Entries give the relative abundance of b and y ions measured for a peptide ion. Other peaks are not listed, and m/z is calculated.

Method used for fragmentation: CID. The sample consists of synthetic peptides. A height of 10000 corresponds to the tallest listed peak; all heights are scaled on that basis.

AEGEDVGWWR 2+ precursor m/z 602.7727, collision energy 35
175.119 <452> y1;
201.087 <1987> b2;
258.108 <649> b3;
352.187 <49> y5++;
361.198 <7339> y2;
387.151 <1564> b4;
474.222 <105> y7++;
502.178 <4285> b5;
502.733 <4285> y8++;
547.278 <2954> y3;
567.254 <1095> y9++;
658.268 <1639> b7;
703.367 <4094> y5;
818.394 <5933> y6;
844.347 <3979> b8;
947.437 <828> y7;
1004.458 <10000> y8;
1030.427 <1096> b9;
1133.501 <60> y9

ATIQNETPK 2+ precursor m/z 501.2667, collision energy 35
147.113 <280> y1;
173.092 <1002> b2;
244.166 <6494> y2;
286.176 <311> b3;
294.653 <45> y5++;
345.213 <3792> y3;
358.682 <710> y6++;
414.235 <1317> b4;
415.224 <10000> y7++;
465.748 <2832> y8++;
474.256 <2751> y4;
528.278 <608> b5;
588.299 <4663> y5;
657.320 <1943> b6;
716.357 <6045> y6;
758.368 <3584> b7;
829.441 <3823> y7;
855.421 <662> b8;
930.489 <120> y8

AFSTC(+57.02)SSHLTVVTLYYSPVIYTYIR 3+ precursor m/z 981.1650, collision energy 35
288.203 <182> y2;
306.145 <164> b3;
358.192 <349> y5++;
407.193 <921> b4;
414.734 <461> y6++;
451.266 <1461> y3;
464.269 <349> y7++;
496.219 <199> b9++;
512.795 <1427> y8++;
546.743 <1072> b10++;
552.314 <1483> y4;
556.311 <651> y9++;
567.223 <266> b5;
596.277 <778> b11++;
645.811 <754> b12++;
654.255 <527> b6;
696.335 <1138> b13++;
715.377 <2340> y5;
719.374 <1392> y11++;
752.877 <1614> b14++;
775.916 <1708> y12++;
826.440 <2056> y13++;
828.461 <2365> y6;
834.409 <4976> b15++;
875.974 <1249> y14++;
878.346 <1965> b8;
915.940 <4802> b16++;
925.509 <2009> y15++;
927.530 <4065> y7;
976.032 <90> y16++;
991.430 <614> b9;
1007.983 <674> b18++;
1024.583 <10000> y8;
1032.574 <436> y17++;
1057.517 <2438> b19++;
1092.478 <1595> b10;
1111.615 <7900> y9;
1114.059 <2434> b20++;
1144.620 <861> y19++;
1191.546 <1774> b11;
1246.114 <1228> b22++;
1268.151 <260> y21++;
1274.678 <7007> y10;
1290.615 <1978> b12;
1318.675 <833> y22++;
1384.188 <862> b24++;
1391.662 <1255> b13;
1435.725 <602> y24++;
1437.741 <4089> y11;
1504.746 <845> b14;
1651.873 <227> y13;
1667.810 <539> b15;
1830.873 <53> b16;
1917.905 <147> b17

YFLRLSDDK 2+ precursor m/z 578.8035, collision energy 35
232.603 <3> y4++;
262.140 <4363> y2;
289.145 <3> y5++;
290.666 <4> b4++;
311.139 <364> b2;
367.196 <17> y6++;
377.167 <208> y3;
423.738 <250> y7++;
424.223 <250> b3;
448.237 <24> b7++;
464.199 <244> y4;
497.272 <400> y8++;
505.751 <51> b8++;
580.324 <40> b4;
693.408 <263> b5;
733.384 <370> y6;
780.440 <434> b6;
846.468 <983> y7;
895.467 <10000> b7;
993.536 <225> y8;
1010.494 <2051> b8

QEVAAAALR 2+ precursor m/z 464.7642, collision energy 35
175.119 <1077> y1;
215.642 <20> y4++;
251.161 <54> y5++;
258.108 <1313> b2;
286.679 <166> y6++;
288.203 <2778> y2;
336.214 <1763> y7++;
357.177 <1144> b3;
359.240 <7314> y3;
428.214 <399> b4;
430.277 <10000> y4;
499.251 <185> b5;
501.314 <5913> y5;
570.288 <122> b6;
572.352 <4995> y6;
641.325 <111> b7;
671.420 <2976> y7;
754.409 <258> b8;
800.462 <167> y8

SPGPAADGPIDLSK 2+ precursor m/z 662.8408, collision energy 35
185.092 <8> b2;
234.145 <801> y2;
242.114 <400> b3;
339.166 <106> b4;
347.229 <2131> y3;
365.211 <70> y7++;
410.203 <435> b5;
458.243 <24> y9++;
462.256 <1624> y4;
481.241 <784> b6;
493.761 <133> y10++;
575.340 <113> y5;
596.267 <3477> b7;
672.393 <1353> y6;
729.414 <10000> y7;
750.342 <38> b9;
844.441 <7827> y8;
863.426 <650> b10;
915.478 <4941> y9;
978.453 <2061> b11;
986.515 <2090> y10;
1083.568 <2213> y11;
1091.537 <827> b12;
1140.589 <2847> y12;
1178.569 <431> b13;
1237.642 <34> y13

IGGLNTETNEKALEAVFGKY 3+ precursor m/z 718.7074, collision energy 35
228.134 <362> b3;
307.171 <7> y5++;
310.176 <126> y2;
341.218 <296> b4;
367.198 <479> y3;
407.211 <36> y7++;
455.261 <207> b5;
463.753 <32> y8++;
499.271 <20> y9++;
514.266 <1294> y4;
556.309 <128> b6;
563.319 <281> y10++;
579.293 <47> b11++;
613.334 <720> y5;
614.812 <492> b12++;
627.840 <178> y11++;
671.354 <354> b13++;
684.372 <1115> y6;
685.352 <844> b7;
735.385 <1249> y13++;
735.875 <1249> b14++;
771.394 <666> b15++;
786.399 <169> b8;
799.907 <1697> y14++;
813.414 <1367> y7;
820.928 <939> b16++;
850.430 <3237> y15++;
894.462 <700> b17++;
900.442 <171> b9;
907.452 <7949> y16++;
922.973 <500> b18++;
926.498 <519> y8;
963.994 <1072> y17++;
987.021 <1602> b19++;
992.505 <6094> y18++;
997.535 <595> y9;
1021.015 <10000> y19++;
1029.485 <259> b10;
1125.630 <86> y10;
1157.580 <110> b11;
1228.617 <110> b12;
1254.673 <39> y11;
1341.701 <38> b13;
1368.716 <25> y12;
1469.763 <33> y13;
1470.743 <76> b14;
1541.781 <11> b15;
1598.806 <4> y14;
1640.849 <62> b16;
1699.854 <2> y15;
1787.917 <3> b17

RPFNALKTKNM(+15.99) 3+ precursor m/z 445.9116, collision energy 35
166.053 <2585> y1;
201.118 <118> b3++;
254.161 <221> b2;
255.123 <102> y4++;
258.140 <106> b4++;
280.096 <544> y2;
293.658 <667> b5++;
319.171 <646> y5++;
350.200 <261> b6++;
375.713 <634> y6++;
401.230 <577> b3;
408.191 <579> y3;
411.231 <2117> y7++;
414.248 <1353> b7++;
464.772 <609> b8++;
468.253 <100> y8++;
509.239 <2496> y4;
515.273 <878> b4;
528.819 <1385> b9++;
541.787 <145> y9++;
585.841 <10000> b10++;
586.310 <8579> b5;
590.313 <702> y10++;
637.334 <1530> y5;
699.394 <1830> b6;
750.418 <287> y6;
821.455 <28> y7;
827.489 <220> b7;
928.536 <77> b8;
935.498 <20> y8

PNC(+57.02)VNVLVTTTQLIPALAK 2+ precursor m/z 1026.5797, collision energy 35
331.234 <352> y3;
372.134 <544> b3;
402.271 <474> y4;
471.202 <1066> b4;
499.324 <6865> y5;
528.327 <789> y10++;
585.245 <1547> b5;
612.408 <1874> y6;
628.385 <1229> y12++;
684.313 <2529> b6;
725.492 <1562> y7;
734.461 <471> y14++;
791.482 <1257> y15++;
797.397 <1836> b7;
841.017 <282> y16++;
853.551 <2537> y8;
896.466 <4768> b8;
954.598 <2153> y9;
997.514 <2257> b9;
1055.646 <2010> y10;
1098.561 <876> b10;
1156.694 <10000> y11;
1199.609 <733> b11;
1255.762 <5435> y12;
1327.667 <730> b12;
1368.846 <6548> y13;
1440.752 <1287> b13;
1467.915 <1469> y14;
1553.836 <5996> b14;
1581.957 <2097> y15;
1681.026 <449> y16;
1721.925 <186> b16;
1835.010 <42> b17;
1841.057 <508> y17;
1906.047 <513> b18

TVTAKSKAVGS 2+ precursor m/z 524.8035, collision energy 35
201.123 <1425> b2;
274.656 <139> y6++;
294.671 <119> b6++;
302.171 <707> b3;
333.177 <148> y4;
338.703 <304> y7++;
373.208 <251> b4;
374.222 <448> y8++;
424.745 <10000> y9++;
443.771 <512> b9++;
461.272 <275> y5;
474.280 <667> y10++;
501.303 <1444> b5;
548.304 <1436> y6;
588.335 <572> b6;
676.399 <1164> y7;
716.430 <787> b7;
747.436 <1652> y8;
787.467 <779> b8;
848.484 <5308> y9;
886.536 <538> b9

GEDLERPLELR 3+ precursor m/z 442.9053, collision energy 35
175.119 <706> y1;
187.071 <10000> b2;
209.126 <51> y3++;
265.668 <32> y4++;
288.203 <1982> y2;
302.098 <3716> b3;
399.193 <687> b7++;
415.182 <3455> b4;
417.246 <1115> y3;
455.735 <260> b8++;
513.309 <9155> y8++;
520.256 <495> b9++;
530.330 <455> y4;
544.225 <1049> b5;
576.798 <188> b10++;
627.382 <4065> y5;
635.344 <96> y10++;
700.326 <2400> b6;
783.484 <8> y6;
797.379 <54> b7;
910.463 <9> b8;
912.526 <1> y7;
1039.505 <6> b9

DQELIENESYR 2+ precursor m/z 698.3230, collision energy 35
244.093 <1259> b2;
334.654 <9> y5++;
338.182 <1151> y2;
373.135 <2172> b3;
399.175 <52> y6++;
425.214 <2030> y3;
455.717 <45> y7++;
486.219 <3857> b4;
512.259 <68> y8++;
554.257 <1259> y4;
576.780 <407> y9++;
599.304 <4297> b5;
640.810 <225> y10++;
668.300 <3242> y5;
728.346 <1508> b6;
797.342 <10000> y6;
842.389 <417> b7;
910.427 <6411> y7;
971.432 <1009> b8;
1023.511 <2549> y8;
1058.464 <867> b9;
1152.553 <2194> y9;
1221.527 <334> b10

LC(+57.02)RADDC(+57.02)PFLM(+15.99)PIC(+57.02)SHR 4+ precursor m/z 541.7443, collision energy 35
175.119 <117> y1;
187.085 <104> y4+++;
200.109 <133> y3++;
251.134 <45> b4++;
257.131 <65> y6+++;
274.122 <96> b2;
280.124 <89> y4++;
306.142 <22> y7+++;
308.647 <256> b5++;
312.178 <74> y2;
366.161 <659> b6++;
385.192 <464> y6++;
399.210 <253> y3;
425.211 <2698> y10+++;
430.223 <125> b3;
446.176 <1611> b7++;
458.710 <550> y7++;
478.554 <522> y11+++;
494.702 <414> b8++;
501.260 <200> b4;
515.252 <1006> y8++;
555.239 <166> y13+++;
559.241 <1437> y4;
568.237 <757> b9++;
578.918 <60> y14+++;
588.786 <980> y9++;
616.287 <612> b5;
624.779 <663> b10++;
630.952 <510> y15+++;
637.313 <10000> y10++;
663.953 <284> b16+++;
672.325 <211> y5;
684.295 <1265> y16+++;
698.296 <7583> b11++;
717.328 <784> y11++;
731.314 <604> b6;
746.823 <125> b12++;
769.377 <1378> y6;
774.841 <144> y12++;
803.365 <43> b13++;
832.355 <29> y13++;
867.873 <51> y14++;
883.380 <22> b14++;
891.345 <958> b7;
916.413 <151> y7;
995.426 <20> b16++;
1029.497 <56> y8;
1135.466 <49> b9;
1176.565 <4> y9;
1248.550 <23> b10

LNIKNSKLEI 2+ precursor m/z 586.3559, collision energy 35
228.134 <4419> b2;
261.145 <590> y2;
292.182 <39> b5++;
295.181 <77> y5++;
341.218 <1379> b3;
374.229 <582> y3;
399.745 <192> b7++;
416.250 <445> y7++;
456.287 <1626> b8++;
469.313 <584> b4;
472.792 <1869> y8++;
502.324 <842> y4;
520.809 <10000> b9++;
529.814 <8604> y9++;
589.356 <65> y5;
670.388 <781> b6;
703.398 <3682> y6;
798.483 <2571> b7;
831.493 <3955> y7;
911.567 <3401> b8;
944.578 <2203> y8;
1040.610 <391> b9;
1058.620 <208> y9